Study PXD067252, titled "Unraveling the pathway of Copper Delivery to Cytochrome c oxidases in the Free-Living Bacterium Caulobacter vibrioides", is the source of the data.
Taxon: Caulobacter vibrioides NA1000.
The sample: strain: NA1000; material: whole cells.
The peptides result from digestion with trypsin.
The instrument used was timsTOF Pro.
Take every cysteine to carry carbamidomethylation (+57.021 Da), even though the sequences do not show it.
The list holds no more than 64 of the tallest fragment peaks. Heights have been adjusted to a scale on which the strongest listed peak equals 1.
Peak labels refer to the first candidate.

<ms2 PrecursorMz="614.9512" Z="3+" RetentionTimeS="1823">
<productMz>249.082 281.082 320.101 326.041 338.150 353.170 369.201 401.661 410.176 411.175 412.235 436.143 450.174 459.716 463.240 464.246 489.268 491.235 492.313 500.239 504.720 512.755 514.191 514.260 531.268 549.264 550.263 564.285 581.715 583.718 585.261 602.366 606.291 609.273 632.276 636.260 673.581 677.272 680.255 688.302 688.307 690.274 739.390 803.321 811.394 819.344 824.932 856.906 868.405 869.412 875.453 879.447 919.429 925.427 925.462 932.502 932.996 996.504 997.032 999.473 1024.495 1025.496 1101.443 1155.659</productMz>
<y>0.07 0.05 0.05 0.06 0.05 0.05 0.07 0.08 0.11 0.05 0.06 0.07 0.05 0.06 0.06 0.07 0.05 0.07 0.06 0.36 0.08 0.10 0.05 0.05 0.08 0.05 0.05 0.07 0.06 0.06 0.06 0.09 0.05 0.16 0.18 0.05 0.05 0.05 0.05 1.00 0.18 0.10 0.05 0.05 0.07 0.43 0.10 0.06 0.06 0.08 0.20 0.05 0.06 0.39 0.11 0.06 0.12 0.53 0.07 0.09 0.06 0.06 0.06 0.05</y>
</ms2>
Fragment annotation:
- y3, 369.201
- y7-NH3 2+, 401.661
- y7 2+, 410.176
- y8 2+, 459.716
- y4, 500.239
- b11 2+, 512.755
- y13 2+, 609.273
- y6, 688.302
- b8, 811.394
- y7, 819.344
- b9, 868.405
- b10, 925.427
- a11, 996.504
- b11, 1024.495
- b11 M+1, 1025.496
Putative IDs:
1) AWDRPAGGGGVMGMMHGR [90%]
Modified residues: none
Formula: C76H119N27O21S3
Monoisotopic mass: 1841.8236 Da
Intensity explained: 50%
From protein: Oxygen-dependent coproporphyrinogen-III oxidase (hemF, B8GZX1)
Residues: 52-69
Protein's organism: Caulobacter vibrioides
Stretches of unproven order: A1-P5, A6-G8, G13-M14, H16-R18